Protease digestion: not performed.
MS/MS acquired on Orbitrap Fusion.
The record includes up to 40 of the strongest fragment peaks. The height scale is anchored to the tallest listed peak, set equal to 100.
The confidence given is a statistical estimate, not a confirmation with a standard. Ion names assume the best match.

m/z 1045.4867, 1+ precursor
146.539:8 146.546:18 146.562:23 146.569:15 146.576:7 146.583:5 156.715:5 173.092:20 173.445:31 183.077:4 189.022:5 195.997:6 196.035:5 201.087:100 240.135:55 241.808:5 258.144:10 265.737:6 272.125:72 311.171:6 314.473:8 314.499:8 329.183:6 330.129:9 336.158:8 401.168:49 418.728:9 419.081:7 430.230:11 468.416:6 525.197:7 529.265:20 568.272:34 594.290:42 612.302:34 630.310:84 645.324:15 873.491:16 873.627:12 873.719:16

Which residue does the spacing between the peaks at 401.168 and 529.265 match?
The spacing of 128.097 matches lysine (K), whose residue mass is 128.095.

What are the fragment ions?
173.09 a2
201.09 b2
240.14 int. EK-H2O
258.14 int. EK
272.13 b3
311.17 int. AEK-H2O
329.18 int. AEK
330.13 int. EAE
336.16 int. TFS
401.17 b4
430.23 int. AEKT
529.27 b5
612.30 b6-H2O
630.31 b6
645.32 y5

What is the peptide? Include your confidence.
AEAEKTFSY
Est. probability: 99%

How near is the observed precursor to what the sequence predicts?
Taking 1045.4837 as the calculated m/z, the error equals +2.9 ppm.